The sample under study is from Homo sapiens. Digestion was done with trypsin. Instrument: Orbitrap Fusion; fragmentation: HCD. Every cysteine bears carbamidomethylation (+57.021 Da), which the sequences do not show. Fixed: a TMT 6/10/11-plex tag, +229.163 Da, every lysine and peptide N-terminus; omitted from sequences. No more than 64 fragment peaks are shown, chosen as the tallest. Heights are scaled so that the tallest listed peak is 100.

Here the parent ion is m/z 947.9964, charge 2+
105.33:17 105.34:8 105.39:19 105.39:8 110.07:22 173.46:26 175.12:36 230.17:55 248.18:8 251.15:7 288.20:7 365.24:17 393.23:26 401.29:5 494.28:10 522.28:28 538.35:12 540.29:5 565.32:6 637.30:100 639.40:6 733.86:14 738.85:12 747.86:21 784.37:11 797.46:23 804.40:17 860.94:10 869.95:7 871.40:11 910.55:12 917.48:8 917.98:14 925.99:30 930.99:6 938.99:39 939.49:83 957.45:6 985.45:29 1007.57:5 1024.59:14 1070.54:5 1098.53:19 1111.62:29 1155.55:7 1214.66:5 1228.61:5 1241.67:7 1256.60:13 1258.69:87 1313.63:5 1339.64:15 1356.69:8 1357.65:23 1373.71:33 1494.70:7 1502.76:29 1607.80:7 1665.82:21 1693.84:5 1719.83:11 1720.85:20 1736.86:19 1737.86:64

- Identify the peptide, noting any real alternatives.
  YEDFSNLGTTHLLR (very strong)

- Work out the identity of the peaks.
  y1 = 175.12, y2 = 288.20, y3 = 401.29, y4 = 538.35, y5 = 639.40, y7 = 797.46, y8 = 910.55, y9 = 1024.59, y10 = 1111.62, y11 = 1258.69, y12 = 1373.71, y13 = 1502.76, b1 = 393.23, b2 = 522.28, b3 = 637.30, b4 = 784.37, b5 = 871.40, b6 = 985.45, b7 = 1098.53, b8 = 1155.55, b9 = 1256.60, b10 = 1357.65, b11 = 1494.70, b11^2 = 747.86, b12 = 1607.80, b12^2 = 804.40, b13^2 = 860.94, y9-NH3 = 1007.57, y11-NH3 = 1241.67, y12-NH3 = 1356.69, b10-H2O = 1339.64, b11-H2O^2 = 738.85, a1 = 365.24, a2 = 494.28, a6 = 957.45, a7 = 1070.54, a9 = 1228.61, prec-H2O^2 = 938.99, prec-NH3^2 = 939.49, internal HL = 251.15, immonium H = 110.07, tag ion = 230.17

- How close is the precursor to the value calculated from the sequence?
  Theoretical m/z = 947.9967, thus error = -0.3 ppm.